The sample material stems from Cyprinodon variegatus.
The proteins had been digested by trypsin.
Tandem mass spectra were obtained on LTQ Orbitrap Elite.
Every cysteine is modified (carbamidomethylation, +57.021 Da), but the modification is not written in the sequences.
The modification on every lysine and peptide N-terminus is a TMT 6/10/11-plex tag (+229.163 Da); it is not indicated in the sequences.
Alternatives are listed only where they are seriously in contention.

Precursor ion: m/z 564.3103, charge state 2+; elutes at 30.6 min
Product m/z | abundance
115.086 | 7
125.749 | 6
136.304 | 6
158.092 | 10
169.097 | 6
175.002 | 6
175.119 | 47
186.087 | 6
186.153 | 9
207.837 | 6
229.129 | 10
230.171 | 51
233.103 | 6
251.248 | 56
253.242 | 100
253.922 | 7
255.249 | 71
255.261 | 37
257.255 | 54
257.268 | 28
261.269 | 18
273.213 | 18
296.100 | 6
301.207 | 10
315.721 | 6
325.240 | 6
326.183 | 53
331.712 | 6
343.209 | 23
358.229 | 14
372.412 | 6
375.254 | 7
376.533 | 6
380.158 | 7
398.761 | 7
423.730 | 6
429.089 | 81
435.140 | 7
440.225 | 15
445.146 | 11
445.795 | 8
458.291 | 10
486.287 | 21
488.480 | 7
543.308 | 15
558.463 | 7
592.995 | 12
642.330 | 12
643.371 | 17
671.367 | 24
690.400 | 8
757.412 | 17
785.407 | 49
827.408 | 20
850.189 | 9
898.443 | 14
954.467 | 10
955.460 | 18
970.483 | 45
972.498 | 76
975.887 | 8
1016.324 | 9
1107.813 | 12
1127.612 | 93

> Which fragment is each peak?
1127.612: precursor
326.183: y3-NH3
230.171: whole tag
785.407: b6
175.119: y1
671.367: b5
343.209: y3
486.287: b3
827.408: y8
273.213: a1
643.371: a5
757.412: a6
440.225: y4-NH3
543.308: b4
358.229: b2
642.330: y6
158.092: y1-NH3
229.129: y4^2
301.207: b1
458.291: a3

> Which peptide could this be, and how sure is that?
  AGQGQNPAR 99%

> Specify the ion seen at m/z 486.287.
The peak at m/z 486.287 is b3: the first 3 residues (AGQ), charge 1+.

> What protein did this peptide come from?
Acetyl-CoA acetyltransferase 2 (A0A3Q2DLV3), residues 61 to 69; the same sequence is also encoded elsewhere (other genes: 1).